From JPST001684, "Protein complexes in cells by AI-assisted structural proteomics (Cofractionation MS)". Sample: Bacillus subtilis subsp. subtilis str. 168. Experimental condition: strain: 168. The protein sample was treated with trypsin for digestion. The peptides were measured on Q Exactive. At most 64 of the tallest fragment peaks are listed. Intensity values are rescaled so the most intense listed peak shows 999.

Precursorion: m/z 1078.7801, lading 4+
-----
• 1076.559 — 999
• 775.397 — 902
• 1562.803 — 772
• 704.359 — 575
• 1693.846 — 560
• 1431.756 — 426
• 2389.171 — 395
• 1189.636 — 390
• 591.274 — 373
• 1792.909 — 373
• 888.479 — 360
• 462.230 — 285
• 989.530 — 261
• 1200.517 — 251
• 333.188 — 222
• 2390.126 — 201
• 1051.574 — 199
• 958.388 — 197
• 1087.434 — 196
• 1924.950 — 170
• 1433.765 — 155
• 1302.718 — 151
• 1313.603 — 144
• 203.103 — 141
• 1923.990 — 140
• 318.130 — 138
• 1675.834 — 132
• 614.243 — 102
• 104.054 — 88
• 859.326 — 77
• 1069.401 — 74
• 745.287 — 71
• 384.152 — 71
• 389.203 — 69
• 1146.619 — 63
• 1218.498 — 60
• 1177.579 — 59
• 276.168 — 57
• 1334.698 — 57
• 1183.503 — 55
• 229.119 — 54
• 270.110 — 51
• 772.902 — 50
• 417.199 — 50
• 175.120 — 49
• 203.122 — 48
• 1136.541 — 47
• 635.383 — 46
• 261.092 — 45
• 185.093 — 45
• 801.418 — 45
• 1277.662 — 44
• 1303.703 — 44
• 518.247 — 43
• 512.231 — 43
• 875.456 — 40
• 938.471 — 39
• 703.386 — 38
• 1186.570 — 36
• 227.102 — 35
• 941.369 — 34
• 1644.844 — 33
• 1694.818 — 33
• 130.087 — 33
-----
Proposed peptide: TTDVTGIIHLPEGVEMVMPGDNTEMNVELISTIAIEEGTR
Certainty: near certain, 99%
Modifications: none
Formula: C183H303N47O66S3
Theoretical neutral mass: 4311.0960 Da
Precursor mass error: -1.1 ppm
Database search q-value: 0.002
Source protein: Elongation factor Tu (tuf, P33166)
Organism: Bacillus subtilis
Precursor neutral mass: 4311.091 Da
Stretches of unproven order: G6-L10, P11-E12, P19-V27
Peak labels: 104.054 [imm M], 175.120 [y1], 185.093 [b2-H2O], 203.103 [b2], 227.102 [PE internal], 229.119 [VE internal], 261.092 [EM internal], 270.110 [PGD internal], 276.168 [y2], 318.130 [b3], 333.188 [y3], 384.152 [PGDN internal], 389.203 [a4], 417.199 [b4], 462.230 [y4], 518.247 [b5], 591.274 [y5], 614.243 [PGDNTE internal], 704.359 [y6], 772.902 [b15-H2O 2+], 775.397 [y7], 888.479 [y8], 989.530 [y9], 1051.574 [b10], 1076.559 [y10], 1186.570 [y22-NH3 2+], 1189.636 [y11], 1277.662 [b12], 1302.718 [y12], 1334.698 [b13], 1431.756 [y13], 1433.765 [b14], 1562.803 [b15], 1675.834 [b16-H2O], 1693.846 [b16], 1792.909 [b17], 2389.171 [y22], 2390.126 [b23-H2O]